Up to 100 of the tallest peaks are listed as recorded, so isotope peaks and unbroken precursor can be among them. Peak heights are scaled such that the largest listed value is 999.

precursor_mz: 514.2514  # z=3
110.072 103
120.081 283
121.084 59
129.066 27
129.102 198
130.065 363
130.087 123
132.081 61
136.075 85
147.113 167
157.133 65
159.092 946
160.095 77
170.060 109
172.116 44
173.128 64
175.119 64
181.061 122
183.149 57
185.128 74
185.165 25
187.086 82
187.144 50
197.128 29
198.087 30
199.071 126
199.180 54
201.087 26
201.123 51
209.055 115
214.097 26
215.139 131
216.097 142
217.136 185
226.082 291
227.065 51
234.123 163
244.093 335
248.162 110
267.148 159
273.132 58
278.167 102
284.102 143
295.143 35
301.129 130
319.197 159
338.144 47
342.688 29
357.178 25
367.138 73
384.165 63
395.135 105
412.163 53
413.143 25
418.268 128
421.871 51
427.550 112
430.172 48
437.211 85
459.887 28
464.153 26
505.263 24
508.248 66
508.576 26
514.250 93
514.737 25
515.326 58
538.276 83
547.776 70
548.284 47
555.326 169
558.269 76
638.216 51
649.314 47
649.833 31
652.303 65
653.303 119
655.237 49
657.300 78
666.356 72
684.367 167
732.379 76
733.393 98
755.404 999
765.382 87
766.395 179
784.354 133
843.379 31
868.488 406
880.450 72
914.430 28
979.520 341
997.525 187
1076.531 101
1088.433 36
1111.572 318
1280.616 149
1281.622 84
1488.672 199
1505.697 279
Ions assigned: 147.113 is y1 +K | 248.162 is y2 +T | 319.197 is y3 +A | 418.268 is y4 +V | 555.326 is y5 +H | 278.167 is y5++ | 684.367 is y6 +E | 342.688 is y6++ | 755.404 is y7 +A | 868.488 is y8 +I | 997.525 is y9 +E | 1111.572 is y10 +N | 244.093 is b2 +EN | 430.172 is b3 +W | 129.102 is y1-H2O | 130.087 is y1-NH3 | 201.123 is y4-NH3++ | 666.356 is y6-H2O | 979.520 is y9-H2O | 547.776 is y10-NH3++ | 1280.616 is y11-NH3 | 226.082 is b2-H2O | 227.065 is b2-NH3 | 412.163 is b3-H2O | 413.143 is b3-NH3 | 216.097 is a2 | 508.248 is p-H2O+++ | 508.576 is p-NH3+++ | 514.250 is p+++ | 157.133 is internal IA-CO | 185.128 is internal IA | 201.087 is internal AE | 273.132 is internal NW-CO | 301.129 is internal NW | 338.144 is internal AEH | 357.178 is internal NEI | 437.211 is internal AEHV | 110.072 is imm. H | 159.092 is imm. W | 160.095 is imm. W iso1 | 1281.622 is y11-NH3 iso1
First choice: ENWNEIAEHVATK (confidence 99%)
Modifications: none; Molecular formula: C67H101N19O23; Calculated mass: 1539.7318 Da; Intensity explained: 57%; Cleavages seen: 11 of 12; Measured neutral mass: 1539.732 Da; Residues the ladder does not order: E1-N2

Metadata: Sample origin: Arabidopsis thaliana. Sample conditions: strain: Col-0; material: root; treatment: biotin 150 µM, 1 h; extract: streptavidin pull-down of biotinylated proteins. Proteins were subjected to digestion with trypsin. What were the spectra measured on? Q Exactive HF. Note that fragments of known charge are reported as if singly charged.